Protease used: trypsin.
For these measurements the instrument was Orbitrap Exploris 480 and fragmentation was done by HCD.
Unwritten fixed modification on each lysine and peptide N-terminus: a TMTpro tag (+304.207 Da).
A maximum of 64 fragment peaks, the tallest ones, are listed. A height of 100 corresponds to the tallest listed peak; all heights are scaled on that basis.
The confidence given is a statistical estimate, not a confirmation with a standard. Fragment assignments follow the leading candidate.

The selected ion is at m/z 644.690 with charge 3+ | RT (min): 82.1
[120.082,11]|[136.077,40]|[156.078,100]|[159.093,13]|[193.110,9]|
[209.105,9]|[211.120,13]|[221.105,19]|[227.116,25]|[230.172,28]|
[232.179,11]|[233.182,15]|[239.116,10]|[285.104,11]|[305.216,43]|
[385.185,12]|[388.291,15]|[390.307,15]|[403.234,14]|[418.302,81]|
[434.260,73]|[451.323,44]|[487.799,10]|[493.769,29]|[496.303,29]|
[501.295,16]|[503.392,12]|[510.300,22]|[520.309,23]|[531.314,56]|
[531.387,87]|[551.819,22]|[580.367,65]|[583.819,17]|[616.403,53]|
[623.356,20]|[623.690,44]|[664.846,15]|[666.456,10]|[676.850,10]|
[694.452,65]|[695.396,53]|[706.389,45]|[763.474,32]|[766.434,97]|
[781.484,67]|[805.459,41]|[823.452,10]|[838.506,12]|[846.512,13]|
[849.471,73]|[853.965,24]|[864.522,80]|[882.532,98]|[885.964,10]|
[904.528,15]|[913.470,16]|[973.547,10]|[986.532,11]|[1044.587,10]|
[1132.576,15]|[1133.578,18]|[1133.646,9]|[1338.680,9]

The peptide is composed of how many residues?
It has 11 residues.

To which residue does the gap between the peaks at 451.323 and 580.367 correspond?
For a gap of 129.044, the match is glutamate (E), with residue mass 129.043.

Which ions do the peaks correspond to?
| m/z | ion |
|---|---|
| 451.323 | y1 +K |
| 580.367 | y2 +E |
| 695.396 | y3 +D |
| 766.434 | y4 +A |
| 913.470 | y5 +M(+15.99) |
| 418.302 | b1 +L |
| 531.387 | b2 +I |
| 694.452 | b3 +Y |
| 781.484 | b4 +S |
| 882.532 | b5 +T |
| 510.300 | b6^2 +H |
| 583.819 | b7^2 +M(+15.99) |
| 676.850 | b9^2 +AD |
| 849.471 | y5-64 |
| 986.532 | y6-64 |
| 763.474 | b4-18 |
| 864.522 | b5-18 |
| 501.295 | b6-18^2 |
| 390.307 | a1 |
| 503.392 | a2 |
| 666.456 | a3 |
| 623.356 | precursor-64^3 |
| 211.120 | int. TH-28 |
| 221.105 | int. TH-18 |
| 239.116 | int. TH |
| 285.104 | int. HM(+15.99) |
| 136.077 | immonium Y |
| 305.216 | whole tag |
| 623.690 | precursor-64^3 13C |

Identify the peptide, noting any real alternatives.
LIYSTHM(+15.99)ADEK (very high)

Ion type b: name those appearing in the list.
b1, b2, b3, b4, b5, b6, b7 and b9.

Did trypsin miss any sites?
Count: 0.

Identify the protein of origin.
Cytoskeleton-associated protein 5 (Ckap5, A2AGT5), residues 1594 to 1604.